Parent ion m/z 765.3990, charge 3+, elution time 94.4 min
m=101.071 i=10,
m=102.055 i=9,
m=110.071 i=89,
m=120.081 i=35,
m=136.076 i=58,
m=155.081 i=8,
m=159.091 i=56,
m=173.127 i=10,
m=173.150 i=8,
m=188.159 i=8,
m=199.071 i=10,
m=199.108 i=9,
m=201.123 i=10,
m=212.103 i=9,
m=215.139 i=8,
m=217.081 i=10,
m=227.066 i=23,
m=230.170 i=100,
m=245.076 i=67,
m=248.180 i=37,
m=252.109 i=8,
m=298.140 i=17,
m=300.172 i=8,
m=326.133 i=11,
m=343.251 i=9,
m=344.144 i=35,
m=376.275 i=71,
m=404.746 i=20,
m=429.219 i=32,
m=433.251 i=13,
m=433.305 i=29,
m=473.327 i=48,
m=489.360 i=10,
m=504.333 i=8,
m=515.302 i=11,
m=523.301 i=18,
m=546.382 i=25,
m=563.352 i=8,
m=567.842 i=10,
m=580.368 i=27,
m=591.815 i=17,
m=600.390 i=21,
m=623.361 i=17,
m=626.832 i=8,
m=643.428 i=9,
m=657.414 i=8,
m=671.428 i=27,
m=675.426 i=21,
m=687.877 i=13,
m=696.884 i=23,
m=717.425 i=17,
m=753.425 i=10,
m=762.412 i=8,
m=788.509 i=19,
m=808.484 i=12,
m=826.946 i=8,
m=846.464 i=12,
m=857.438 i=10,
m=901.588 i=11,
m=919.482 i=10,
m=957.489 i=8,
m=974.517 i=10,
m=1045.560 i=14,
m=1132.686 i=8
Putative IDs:
- EDVIWELLNHAQEHFGK(+229.16) 99%
PTMs: a TMT 6/10/11-plex tag on K17; Formula: C102[13C]4H157N26[15N]O30; Error: +2.5 ppm; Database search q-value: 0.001; Source protein: Serotransferrin (TF, Q29443); Residues: 283-299; Species: Bos taurus; Residues whose order the peaks leave open: E1-D2, W5-N9
Annotation: 101.071 -> imm Q | 102.055 -> a1 | 110.071 -> imm H | 120.081 -> imm F | 159.091 -> imm W | 217.081 -> a2 | 227.066 -> b2-H2O | 230.170 -> tag ion | 245.076 -> b2 | 252.109 -> internal-NH | 300.172 -> internal-IW | 326.133 -> b3-H2O | 344.144 -> b3 | 376.275 -> y1 | 433.305 -> y2 | 580.368 -> y3 | 591.815 -> y8++ | 717.425 -> y4 | 846.464 -> y5 | 919.482 -> y13++ | 957.489 -> y6-NH3 | 974.517 -> y6 | 1045.560 -> y7

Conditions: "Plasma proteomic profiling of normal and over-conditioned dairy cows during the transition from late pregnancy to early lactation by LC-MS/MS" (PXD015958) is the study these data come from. Taxon: Bos taurus. Sample conditions: strain: Holstein; material: blood plasma. Enzymatic digestion was performed using trypsin. Tandem mass spectra were obtained on Q Exactive Plus.